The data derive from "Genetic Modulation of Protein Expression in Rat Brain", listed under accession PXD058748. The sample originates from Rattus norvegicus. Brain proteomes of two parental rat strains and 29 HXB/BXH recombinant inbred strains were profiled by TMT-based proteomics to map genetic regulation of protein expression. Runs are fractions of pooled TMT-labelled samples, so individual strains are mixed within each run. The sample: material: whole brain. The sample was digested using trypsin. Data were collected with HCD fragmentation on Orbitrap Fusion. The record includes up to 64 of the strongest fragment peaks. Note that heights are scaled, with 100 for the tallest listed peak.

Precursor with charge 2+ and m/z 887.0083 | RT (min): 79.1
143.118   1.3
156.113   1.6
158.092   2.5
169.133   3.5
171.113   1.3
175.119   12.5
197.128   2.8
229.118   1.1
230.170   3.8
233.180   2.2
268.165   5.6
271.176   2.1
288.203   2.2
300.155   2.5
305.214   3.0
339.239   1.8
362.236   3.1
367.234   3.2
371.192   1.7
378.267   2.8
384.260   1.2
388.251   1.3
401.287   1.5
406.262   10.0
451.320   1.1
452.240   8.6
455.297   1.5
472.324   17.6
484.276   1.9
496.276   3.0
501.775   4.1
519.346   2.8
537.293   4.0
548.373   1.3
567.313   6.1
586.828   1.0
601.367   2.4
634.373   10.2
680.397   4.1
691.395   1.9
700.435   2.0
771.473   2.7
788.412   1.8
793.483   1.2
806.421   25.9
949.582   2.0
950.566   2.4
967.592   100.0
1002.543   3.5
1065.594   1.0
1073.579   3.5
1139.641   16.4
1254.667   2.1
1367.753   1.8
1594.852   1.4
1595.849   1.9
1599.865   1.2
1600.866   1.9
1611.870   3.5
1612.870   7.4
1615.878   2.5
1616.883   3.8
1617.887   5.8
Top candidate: [TMTpro]-TLDGDPVAVEALLR
Assignment confidence: confident, 99%
Molecular formula: C72[13C]7H134N18[15N]2O25
Monoisotopic mass: 1772.0005 Da
Mass error: +0.9 ppm
Matched intensity: 79%
Backbone bonds with an ion: 12 of 13
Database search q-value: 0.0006
Measured neutral mass: 1772.002 Da
Order not shown by the fragments: P6-V7
Peak identities: int(VA-CO) at 143.118, y1-NH3 at 158.092, int(PV-CO) at 169.133, int(VA) at 171.113, y1 at 175.119, int(PV) at 197.128, int(LD) at 229.118, int(PVA) at 268.165, y2-NH3 at 271.176, y2 at 288.203, int(AVE) at 300.155, whole tag at 305.214, int(PVAV) at 367.234, int(AVEA) at 371.192, a1 at 378.267, y3-NH3 at 384.260, y3 at 401.287, b1 at 406.262, y4-NH3 at 455.297, y4 at 472.324, int(PVAVE) at 496.276, b2 at 519.346, int(PVAVEA) at 567.313, y5 at 601.367, b3 at 634.373, b4 at 691.395, y6 at 700.435, y7 at 771.473, b5-H2O at 788.412, b5 at 806.421, y9-H2O at 949.582, y9-NH3 at 950.566, y9 at 967.592, b7 at 1002.543, y10-NH3 at 1065.594, b8 at 1073.579, y11 at 1139.641, y12 at 1254.667, y13 at 1367.753